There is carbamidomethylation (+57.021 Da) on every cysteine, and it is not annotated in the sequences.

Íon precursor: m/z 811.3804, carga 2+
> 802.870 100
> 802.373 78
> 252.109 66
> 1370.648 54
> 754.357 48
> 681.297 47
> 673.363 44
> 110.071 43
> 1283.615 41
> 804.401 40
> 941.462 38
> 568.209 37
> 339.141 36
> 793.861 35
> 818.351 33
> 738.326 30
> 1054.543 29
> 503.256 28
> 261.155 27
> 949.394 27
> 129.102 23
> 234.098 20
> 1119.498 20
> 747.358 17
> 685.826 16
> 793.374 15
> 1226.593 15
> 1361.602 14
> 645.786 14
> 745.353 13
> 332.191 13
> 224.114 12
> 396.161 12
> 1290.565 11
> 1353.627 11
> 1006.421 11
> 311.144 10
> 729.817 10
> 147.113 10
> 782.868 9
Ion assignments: y(1) = 147.113 | y(2) = 261.155 | y(3) = 332.191 | y(5) = 503.256 | y(7) = 673.363 | y(8) = 804.401 | y(9) = 941.462 | y(10) = 1054.543 | y(12) = 1226.593 | y(13) = 1283.615 | y(14) = 1370.648 | y(14) 2+ = 685.826 | y(15) 2+ = 754.357 | y(16) 2+ = 782.868 | b(3) = 252.109 | b(4) = 339.141 | b(5) = 396.161 | b(7) = 568.209 | b(8) = 681.297 | b(9) = 818.351 | b(10) = 949.394 | b(11) = 1006.421 | b(12) = 1119.498 | b(14) = 1290.565 | b(14) 2+ = 645.786 | b(15) = 1361.602 | b(16) 2+ = 738.326 | y(1)-H2O = 129.102 | y(14)-NH3 = 1353.627 | y(15)-H2O 2+ = 745.353 | b(3)-H2O = 234.098 | b(16)-NH3 2+ = 729.817 | a(3) = 224.114 | a(4) = 311.144 | prec-H2O 2+ = 802.373 | prec-NH3 2+ = 802.870 | imm(H) = 110.071
Peptide: GGHSGGDIHMGLGNANK
Certainty: 0.99
Modified residues: none | Elemental formula: C65H104N24O23S | Theoretical neutral mass: 1620.7427 Da | Precursor error: +2.2 ppm | Share of listed intensity explained: 94% | Bond coverage: 14 of 16 | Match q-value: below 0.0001

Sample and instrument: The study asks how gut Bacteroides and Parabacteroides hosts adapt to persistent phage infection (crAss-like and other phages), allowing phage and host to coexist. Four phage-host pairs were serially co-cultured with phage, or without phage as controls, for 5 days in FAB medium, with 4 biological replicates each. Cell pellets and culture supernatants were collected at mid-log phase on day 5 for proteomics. Digest: trypsin. Acquired on Orbitrap Exploris 480 with HCD.